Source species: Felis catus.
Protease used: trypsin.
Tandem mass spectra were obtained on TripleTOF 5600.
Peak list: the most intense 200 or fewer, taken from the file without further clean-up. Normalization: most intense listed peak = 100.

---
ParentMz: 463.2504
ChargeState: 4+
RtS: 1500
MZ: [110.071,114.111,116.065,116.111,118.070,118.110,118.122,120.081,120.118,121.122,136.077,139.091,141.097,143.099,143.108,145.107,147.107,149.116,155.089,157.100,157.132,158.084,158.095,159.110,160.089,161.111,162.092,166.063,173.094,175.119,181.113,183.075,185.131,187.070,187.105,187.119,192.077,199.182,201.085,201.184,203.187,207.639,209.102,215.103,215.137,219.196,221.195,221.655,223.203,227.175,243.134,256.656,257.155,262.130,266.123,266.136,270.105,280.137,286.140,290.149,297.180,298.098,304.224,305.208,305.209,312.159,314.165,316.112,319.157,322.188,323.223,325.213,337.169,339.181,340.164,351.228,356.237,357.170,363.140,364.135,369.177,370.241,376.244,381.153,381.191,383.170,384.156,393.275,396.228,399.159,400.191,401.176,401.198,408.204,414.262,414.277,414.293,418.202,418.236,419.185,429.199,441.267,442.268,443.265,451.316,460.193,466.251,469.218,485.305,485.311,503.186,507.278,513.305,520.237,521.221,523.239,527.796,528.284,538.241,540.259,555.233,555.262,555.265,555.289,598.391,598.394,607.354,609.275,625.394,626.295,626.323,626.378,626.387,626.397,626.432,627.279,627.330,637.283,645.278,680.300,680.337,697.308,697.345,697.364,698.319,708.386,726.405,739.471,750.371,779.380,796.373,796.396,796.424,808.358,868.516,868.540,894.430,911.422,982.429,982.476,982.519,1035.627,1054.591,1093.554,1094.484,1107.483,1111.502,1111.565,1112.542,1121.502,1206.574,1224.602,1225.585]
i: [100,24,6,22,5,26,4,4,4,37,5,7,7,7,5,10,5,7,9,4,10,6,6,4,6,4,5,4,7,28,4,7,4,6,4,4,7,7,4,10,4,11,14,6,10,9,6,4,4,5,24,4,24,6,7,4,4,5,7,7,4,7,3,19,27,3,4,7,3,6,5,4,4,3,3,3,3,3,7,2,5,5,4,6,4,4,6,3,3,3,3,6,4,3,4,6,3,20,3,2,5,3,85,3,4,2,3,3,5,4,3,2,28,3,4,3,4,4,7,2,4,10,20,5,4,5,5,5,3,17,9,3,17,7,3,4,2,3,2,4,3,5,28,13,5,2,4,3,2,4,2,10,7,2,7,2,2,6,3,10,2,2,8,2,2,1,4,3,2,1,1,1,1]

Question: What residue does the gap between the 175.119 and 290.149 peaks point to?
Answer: Measured gap 115.030 versus residue mass 115.027: a match to aspartate (D).

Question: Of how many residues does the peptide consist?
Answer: Length: 14 residues.

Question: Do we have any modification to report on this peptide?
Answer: Yes, the peptide has an iTRAQ 8-plex tag on the N-terminus.

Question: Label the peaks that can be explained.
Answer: 110.071 -> immonium H | 442.268 -> b1 | 121.122 -> reporter | 697.345 -> y6 | 513.305 -> b2 | 175.119 -> y1 | 305.209 -> whole tag | 118.110 -> reporter | 257.155 -> b2(2+) | 114.111 -> reporter | 243.134 -> int LE | 116.111 -> reporter | 418.202 -> y3 | 626.295 -> y5 | 209.102 -> int AH | 796.396 -> y7 | 215.137 -> int LE-CO | 555.262 -> y4 | 982.476 -> y9 | 1054.591 -> b7 | 266.123 -> int HQ | 626.397 -> b3 | 183.075 -> int EA-H2O | 199.182 -> int LL-CO | 286.140 -> int ADV | 316.112 -> int EAD | 868.516 -> b5 | 290.149 -> y2 | 538.241 -> y4-NH3 | 158.095 -> y1-NH3 | 401.176 -> y3-NH3 | 215.103 -> int DV | 911.422 -> y8 | 414.277 -> a1 | 381.153 -> int HQD | 187.070 -> int AD | 227.175 -> int LL | 280.137 -> int AAH | 370.241 -> b4(2+) | 598.394 -> a3 | 609.275 -> y5-NH3 | 429.199 -> int LEAD | 120.118 -> reporter | 201.085 -> int EA | 266.136 -> y7(3+) | 527.796 -> b7(2+) | 118.122 -> reporter | 485.311 -> a2 | 1111.502 -> y10 | 779.380 -> y7-NH3 | 680.300 -> y6-NH3 | 739.471 -> b4 | 400.191 -> y3-H2O | 340.164 -> y6-H2O(2+) | 1094.484 -> y10-NH3 | 1206.574 -> y11-H2O | 1224.602 -> y11

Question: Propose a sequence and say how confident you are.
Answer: (itraq8)-HALLEADVAAHQDR, probability 0.99

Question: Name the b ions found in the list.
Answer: b1, b2, b3, b4, b5 and b7.

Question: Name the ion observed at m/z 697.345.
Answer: At m/z 697.345: y6, corresponding to the last 6 residues (AAHQDR), charge 1+.